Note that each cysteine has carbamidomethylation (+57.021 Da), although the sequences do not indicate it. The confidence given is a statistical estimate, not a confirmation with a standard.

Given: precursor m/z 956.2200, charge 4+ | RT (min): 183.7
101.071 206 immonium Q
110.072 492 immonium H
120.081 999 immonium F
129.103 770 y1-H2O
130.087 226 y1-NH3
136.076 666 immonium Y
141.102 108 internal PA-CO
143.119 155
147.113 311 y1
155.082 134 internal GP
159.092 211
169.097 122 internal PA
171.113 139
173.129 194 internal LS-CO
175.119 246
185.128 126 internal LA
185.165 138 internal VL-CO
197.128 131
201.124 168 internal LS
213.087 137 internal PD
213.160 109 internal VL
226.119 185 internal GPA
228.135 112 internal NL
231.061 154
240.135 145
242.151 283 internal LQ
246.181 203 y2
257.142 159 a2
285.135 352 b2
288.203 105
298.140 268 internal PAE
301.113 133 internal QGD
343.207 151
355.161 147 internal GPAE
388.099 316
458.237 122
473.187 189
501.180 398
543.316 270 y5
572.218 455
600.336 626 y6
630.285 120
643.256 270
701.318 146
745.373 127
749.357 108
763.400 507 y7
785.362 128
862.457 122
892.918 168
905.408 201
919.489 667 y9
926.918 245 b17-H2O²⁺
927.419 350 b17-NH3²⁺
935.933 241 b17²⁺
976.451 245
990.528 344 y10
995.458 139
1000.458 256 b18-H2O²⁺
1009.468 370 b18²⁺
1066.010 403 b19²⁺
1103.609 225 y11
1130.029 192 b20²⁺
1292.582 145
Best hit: HFACEQNLLSRPDGSASFLQGDTSVLAGVYGPAEVK as its M+1 isotope
P(correct): 0.90
Mods: only the fixed ones; Monoisotopic mass: 3819.8526 Da; Matched intensity: 70%; Bonds covered: 13 of 35; From protein: Exosome complex component RRP46 (EXOSC5, Q9NQT4); Neutral mass: 3820.851 Da (M+1 peak)

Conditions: Material from Homo sapiens was analysed. The sample: material: peripheral blood mononuclear cells; treatment: inflammatory stimulation; extract: cytoplasmic protein fraction; method: Q Exactive, shotgun LC-MS/MS. Protein cleavage by trypsin. Which fragmentation method? HCD.